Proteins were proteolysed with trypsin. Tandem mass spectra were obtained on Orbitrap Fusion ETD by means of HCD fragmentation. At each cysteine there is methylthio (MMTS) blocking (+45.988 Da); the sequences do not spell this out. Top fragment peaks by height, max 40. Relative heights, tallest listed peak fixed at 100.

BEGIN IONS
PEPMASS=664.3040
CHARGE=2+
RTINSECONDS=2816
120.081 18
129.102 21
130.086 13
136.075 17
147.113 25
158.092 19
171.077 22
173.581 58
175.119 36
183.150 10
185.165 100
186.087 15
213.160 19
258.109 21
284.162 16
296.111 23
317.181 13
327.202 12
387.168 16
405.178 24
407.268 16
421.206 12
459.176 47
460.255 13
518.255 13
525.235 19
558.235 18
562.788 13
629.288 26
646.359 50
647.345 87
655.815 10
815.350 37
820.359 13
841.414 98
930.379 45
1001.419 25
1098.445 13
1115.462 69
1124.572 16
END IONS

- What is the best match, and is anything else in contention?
  1. LVNADGEAVYCK, high

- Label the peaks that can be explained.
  {"y1-H2O": 129.102, "y1-NH3": 130.086, "imm. Y": 136.075, "y1": 147.113, "int NA-CO": 158.092, "a2": 185.165, "int NA": 186.087, "b2": 213.160, "int GEA": 258.109, "y2": 296.111, "b3": 327.202, "y3": 459.176, "y4": 558.235, "y5": 629.288, "y7": 815.350, "y8": 930.379, "y9": 1001.419, "y10-NH3": 1098.445, "y10": 1115.462}

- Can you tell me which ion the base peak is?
  m/z 185.165 represents a2, namely the first 2 residues (LV), charge 1+, minus CO.

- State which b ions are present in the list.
  b2 and b3.